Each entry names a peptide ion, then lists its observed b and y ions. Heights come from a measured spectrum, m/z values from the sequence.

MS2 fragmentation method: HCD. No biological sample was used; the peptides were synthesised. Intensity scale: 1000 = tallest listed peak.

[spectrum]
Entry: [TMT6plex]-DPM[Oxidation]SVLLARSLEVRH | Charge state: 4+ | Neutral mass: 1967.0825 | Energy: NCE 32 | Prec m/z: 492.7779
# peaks
156.0768 = 200 y1;
345.1971 = 290 b1;
398.5753 = 20 y10+++;
411.2463 = 50 y3;
442.2499 = 140 b2;
484.2752 = 150 y8++;
540.2889 = 10 y4;
540.8173 = 370 y9++;
541.9715 = 90 y14+++;
589.2853 = 110 b3;
597.3593 = 1000 y10++;
646.8935 = 100 y11++;
676.3173 = 150 b4;
690.4095 = 230 y12++;
763.9272 = 10 y13++;
775.3857 = 60 b5

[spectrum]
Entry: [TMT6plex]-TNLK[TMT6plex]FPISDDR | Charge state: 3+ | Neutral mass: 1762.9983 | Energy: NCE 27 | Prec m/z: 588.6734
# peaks
175.1190 = 240 y1;
290.1459 = 860 y2;
331.2179 = 20 b1;
445.2608 = 10 b2;
458.3050 = 80 b4++;
531.8392 = 180 b5++;
558.3448 = 10 b3;
603.8376 = 10 y8++;
636.9077 = 90 b7++;
680.4236 = 30 b8++;
702.3417 = 40 y6;
717.4011 = 20 y10++;
737.9371 = 1000 b9++;
795.4506 = 250 b10++;
849.4101 = 10 y7

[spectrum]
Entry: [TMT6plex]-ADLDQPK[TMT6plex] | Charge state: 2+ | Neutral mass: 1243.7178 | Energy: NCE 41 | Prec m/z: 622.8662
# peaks
301.2073 = 60 b1;
376.2757 = 460 y1;
416.2343 = 690 b2;
473.3285 = 850 y2;
529.3184 = 200 b3;
601.3871 = 250 y3;
644.3453 = 1000 b4;
716.4140 = 80 y4;
772.4039 = 410 b5;
829.4981 = 90 y5

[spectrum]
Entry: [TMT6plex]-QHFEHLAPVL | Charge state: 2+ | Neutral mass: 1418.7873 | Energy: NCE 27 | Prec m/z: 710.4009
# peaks
231.1703 = 30 y2;
328.2231 = 510 y3;
358.2288 = 10 b1;
399.2602 = 150 y4;
454.7325 = 310 b5++;
495.2877 = 20 b2;
511.2745 = 420 b6++;
546.7930 = 1000 b7++;
595.3194 = 100 b8++;
642.3561 = 20 b3;
644.8536 = 390 b9++;
649.4032 = 20 y6;
771.3987 = 80 b4;
908.4576 = 120 b5;
925.5142 = 10 y8;
1021.5417 = 170 b6;
1062.5731 = 10 y9;
1092.5787 = 520 b7

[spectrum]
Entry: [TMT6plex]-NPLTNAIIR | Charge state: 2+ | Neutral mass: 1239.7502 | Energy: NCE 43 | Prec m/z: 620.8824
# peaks
175.1190 = 850 y1;
288.2030 = 120 y2;
344.2131 = 1000 b1;
401.2871 = 60 y3;
441.2659 = 110 b2;
472.3242 = 90 y4;
554.3500 = 200 b3;
586.3671 = 80 y5;
655.3976 = 140 b4;
687.4148 = 160 y6;
769.4406 = 310 b5;
800.4988 = 70 y7;
840.4777 = 320 b6;
897.5516 = 460 y8;
953.5618 = 60 b7

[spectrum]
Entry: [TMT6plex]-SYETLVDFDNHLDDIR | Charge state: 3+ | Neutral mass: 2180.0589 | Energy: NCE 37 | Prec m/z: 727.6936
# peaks
175.1190 = 220 y1;
288.2030 = 1000 y2;
317.2022 = 60 b1;
384.7036 = 50 y6++;
403.2299 = 140 y3;
441.7250 = 20 y7++;
480.2656 = 80 b2;
499.2385 = 10 y8++;
518.2569 = 110 y4;
572.7727 = 20 y9++;
609.3082 = 260 b3;
631.3409 = 180 y5;
710.3558 = 500 b4;
768.3999 = 80 y6;
775.8699 = 20 b11++;
823.4399 = 330 b5;
882.4428 = 110 y7;
889.9254 = 10 b13++;
922.5083 = 110 b6;
947.4388 = 30 b14++;
997.4697 = 70 y8;
1037.5353 = 200 b7;
1144.5382 = 60 y9;
1184.6036 = 20 b8;
1259.5651 = 80 y10;
1299.6306 = 70 b9;
1358.6335 = 30 y11;
1413.6736 = 40 b10

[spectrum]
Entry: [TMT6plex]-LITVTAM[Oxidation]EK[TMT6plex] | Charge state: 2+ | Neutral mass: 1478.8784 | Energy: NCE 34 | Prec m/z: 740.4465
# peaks
343.2543 = 1000 b1;
376.2757 = 370 y1;
456.3383 = 570 b2;
505.3183 = 160 y2;
557.3860 = 380 b3;
652.3537 = 50 y3;
656.4544 = 260 b4;
723.3909 = 60 y4;
757.5021 = 180 b5;
824.4385 = 90 y5;
828.5392 = 100 b6;
923.5070 = 30 y6;
975.5746 = 10 b7;
1024.5546 = 70 y7;
1104.6172 = 10 b8;
1137.6387 = 50 y8

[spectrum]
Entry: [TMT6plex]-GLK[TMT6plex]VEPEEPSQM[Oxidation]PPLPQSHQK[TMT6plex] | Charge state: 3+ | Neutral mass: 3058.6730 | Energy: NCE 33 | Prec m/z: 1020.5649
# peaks
376.2757 = 217 y1;
400.2757 = 22 b2;
428.8047 = 22 b4++;
477.2719 = 261 y6++;
493.3260 = 152 b5++;
504.3343 = 130 y2;
582.3403 = 43 y8++;
606.3737 = 109 b7++;
630.8668 = 1000 y9++;
641.3932 = 87 y3;
670.8950 = 261 b8++;
704.3845 = 65 y10++;
719.4213 = 65 b9++;
728.4252 = 109 y4;
757.5336 = 43 b3;
762.9373 = 87 b10++;
826.9666 = 239 b11++;
856.6021 = 87 b4;
860.4561 = 109 y13++;
900.4843 = 283 b12++;
953.5366 = 587 y6;
985.6447 = 217 b5;
989.4987 = 435 y15++;
1163.6735 = 130 y8;
1211.7400 = 43 b7;
1260.7262 = 348 y9;
1340.7826 = 152 b8

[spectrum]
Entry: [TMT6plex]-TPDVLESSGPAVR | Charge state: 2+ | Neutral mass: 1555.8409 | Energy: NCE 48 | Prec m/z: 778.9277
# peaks
175.1190 = 1000 y1;
274.1874 = 90 y2;
331.2179 = 710 b1;
345.2245 = 30 y3;
442.2773 = 180 y4;
499.2987 = 210 y5;
543.2976 = 870 b3;
586.3307 = 90 y6;
642.3660 = 440 b4;
673.3628 = 350 y7;
755.4501 = 180 b5;
802.4053 = 80 y8;
884.4927 = 90 b6;
915.4894 = 80 y9;
971.5247 = 20 b7;
1014.5579 = 260 y10;
1115.5781 = 40 b9;
1129.5848 = 40 y11;
1226.6376 = 120 y12

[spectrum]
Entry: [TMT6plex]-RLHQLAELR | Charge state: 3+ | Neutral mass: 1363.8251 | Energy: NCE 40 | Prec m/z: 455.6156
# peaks
175.1190 = 990 y1;
193.6393 = 190 b1++;
288.2030 = 1000 y2;
318.7108 = 420 b3++;
382.7401 = 580 b4++;
386.2713 = 110 b1;
417.2456 = 110 y3;
433.7458 = 50 y7++;
439.2821 = 390 b5++;
474.8007 = 380 b6++;
488.2827 = 420 y4;
499.3554 = 40 b2;
539.3220 = 260 b7++;
595.8640 = 40 b8++;
601.3668 = 460 y5;
636.4143 = 90 b3;
729.4254 = 260 y6;
764.4729 = 70 b4;
866.4843 = 100 y7;
979.5684 = 60 y8;
1077.6366 = 20 b7

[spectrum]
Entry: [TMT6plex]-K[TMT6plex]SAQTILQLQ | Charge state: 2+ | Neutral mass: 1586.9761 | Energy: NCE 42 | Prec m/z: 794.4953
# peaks
147.0764 = 240 y1;
260.1605 = 90 y2;
487.8054 = 1000 b5++;
544.3474 = 370 b6++;
587.4281 = 70 b1;
600.8895 = 120 b7++;
664.9188 = 30 b8++;
674.4601 = 30 b2;
745.4973 = 40 b3;
873.5558 = 90 b4;
974.6035 = 90 b5;
1087.6876 = 50 b6;
1200.7716 = 20 b7

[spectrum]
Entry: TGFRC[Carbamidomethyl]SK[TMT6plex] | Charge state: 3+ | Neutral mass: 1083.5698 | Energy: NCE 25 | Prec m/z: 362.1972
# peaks
159.0764 = 70 b2;
376.2757 = 70 y1;
390.2234 = 90 y4++;
463.3078 = 50 y2;
463.7576 = 430 y5++;
492.2683 = 1000 y6++;
623.3384 = 40 y3

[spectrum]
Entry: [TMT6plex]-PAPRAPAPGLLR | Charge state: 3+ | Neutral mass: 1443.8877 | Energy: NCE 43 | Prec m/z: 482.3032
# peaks
175.1190 = 1000 y1;
278.1843 = 80 y5++;
288.2030 = 120 y2;
326.2106 = 400 b4++;
327.2230 = 30 b1;
361.7292 = 40 b5++;
362.2292 = 30 y7++;
398.2601 = 800 b2;
401.2871 = 30 y3;
410.2556 = 60 b6++;
445.7741 = 200 b7++;
458.3085 = 150 y4;
494.3005 = 70 b8++;
522.8112 = 460 b9++;
524.3247 = 100 y10++;
555.3613 = 530 y5;
559.8433 = 40 y11++;
579.3533 = 80 b10++;
626.3984 = 150 y6;
651.4139 = 20 b4;
723.4512 = 430 y7;
794.4883 = 200 y8;
890.5410 = 30 b7;
987.5937 = 10 b8;
1044.6152 = 70 b9

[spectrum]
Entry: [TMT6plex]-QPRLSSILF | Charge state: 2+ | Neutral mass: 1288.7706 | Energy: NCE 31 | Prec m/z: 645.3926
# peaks
166.0863 = 120 y1;
279.1703 = 180 y2;
358.2288 = 240 b1;
362.7370 = 10 b4++;
392.2544 = 10 y3;
406.2530 = 40 b5++;
418.2554 = 20 y7++;
449.7690 = 140 b6++;
506.3111 = 580 b7++;
562.8531 = 1000 b8++;
611.3827 = 20 b3;
811.4988 = 10 b5;
898.5308 = 60 b6;
932.5564 = 250 y8;
1011.6149 = 170 b7;
1124.6989 = 60 b8